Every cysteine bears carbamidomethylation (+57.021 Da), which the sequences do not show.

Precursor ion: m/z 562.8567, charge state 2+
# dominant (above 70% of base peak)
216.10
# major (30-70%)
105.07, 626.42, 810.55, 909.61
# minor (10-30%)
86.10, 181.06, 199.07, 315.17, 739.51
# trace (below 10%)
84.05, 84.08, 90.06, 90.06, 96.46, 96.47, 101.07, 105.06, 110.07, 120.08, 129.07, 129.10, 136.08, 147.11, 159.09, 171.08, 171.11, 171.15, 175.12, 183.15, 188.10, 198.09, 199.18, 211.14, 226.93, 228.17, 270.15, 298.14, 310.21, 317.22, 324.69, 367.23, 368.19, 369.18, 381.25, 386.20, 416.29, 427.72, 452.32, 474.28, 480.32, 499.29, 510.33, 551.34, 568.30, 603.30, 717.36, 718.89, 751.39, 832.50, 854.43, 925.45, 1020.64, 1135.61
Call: SQVAIPIVGLK
Reliability: 99%
Other possibilities: none
Modified residues: none
Chemical formula: C52H93N13O14
Monoisotopic mass: 1123.6965 Da
Error: +2.1 ppm
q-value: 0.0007
Protein: Plp-1 (WBGene00277132, A0A8R1YXJ2)
Location: 133-143
Organism: Pristionchus pacificus
Neutral mass: 1123.699 Da
Order not fixed by the main ion series: S1-Q2, P6-I7, G9-L10
Matched peaks:
ion	m/z
imm Q-NH3	84.05
imm K-NH3	84.08
imm L/I	86.10
imm Q	101.07
y1-H2O+	129.10
y1+	147.11
internal-VA	171.11
internal-IP-CO	183.15
a2+	188.10
b2-H2O+	198.09
b2-NH3+	199.07
internal-IP	211.14
b2+	216.10
b3-NH3+	298.14
internal-PIV	310.21
b3+	315.17
y3+	317.22
internal-PIVG	367.23
b4-H2O+	368.19
b4-NH3+	369.18
internal-VAIP	381.25
b4+	386.20
y4+	416.29
internal-PIVGL	480.32
b5+	499.29
y6+	626.42
y7+	739.51
y8+	810.55
y9+	909.61
y10-NH3+	1020.64

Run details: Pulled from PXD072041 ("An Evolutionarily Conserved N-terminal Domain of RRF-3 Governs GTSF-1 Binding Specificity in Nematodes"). Species in the dataset: Caenorhabditis briggsae and Pristionchus pacificus. Cleaved with trypsin. Run on Q Exactive Plus, fragmented with HCD.